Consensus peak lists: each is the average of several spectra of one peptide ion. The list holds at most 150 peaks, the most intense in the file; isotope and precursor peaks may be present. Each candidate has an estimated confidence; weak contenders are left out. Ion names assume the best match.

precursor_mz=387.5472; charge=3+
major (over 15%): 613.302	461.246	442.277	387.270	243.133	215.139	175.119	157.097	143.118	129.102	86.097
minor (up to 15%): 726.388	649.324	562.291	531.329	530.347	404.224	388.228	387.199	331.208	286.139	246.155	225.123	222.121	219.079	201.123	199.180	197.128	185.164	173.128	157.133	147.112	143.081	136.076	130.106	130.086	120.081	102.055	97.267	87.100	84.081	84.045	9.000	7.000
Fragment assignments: 175.119 [y1 +R] | 246.155 [y2 +A] | 404.224 [y4 +GT] | 461.246 [y5 +G] | 562.291 [y6 +T] | 649.324 [y7 +S] | 157.097 [b2 +GV] | 286.139 [b3 +E] | 222.121 [y5-H2O^2] | 129.102 [a2] | 173.128 [LS-CO internal] | 201.123 [LS internal] | 215.139 [EL-CO internal] | 225.123 [EL-H2O internal] | 243.133 [EL internal] | 84.045 [imm E-H2O] | 86.097 [imm L/I] | 102.055 [imm E] | 87.100 [imm L/I M+1] | 130.106 [a2 M+1]
Peptide call: GVELLSTGGTAR, almost certain, 99%
Monoisotopic mass: 1159.6197 Da | Matched intensity: 63% | Bond coverage: 8 of 11 | Protein: Bifunctional purine biosynthesis protein PurH (purH, P15639) | Protein positions: 31-42

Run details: The sample under study is from Escherichia coli. Fragmentation = HCD.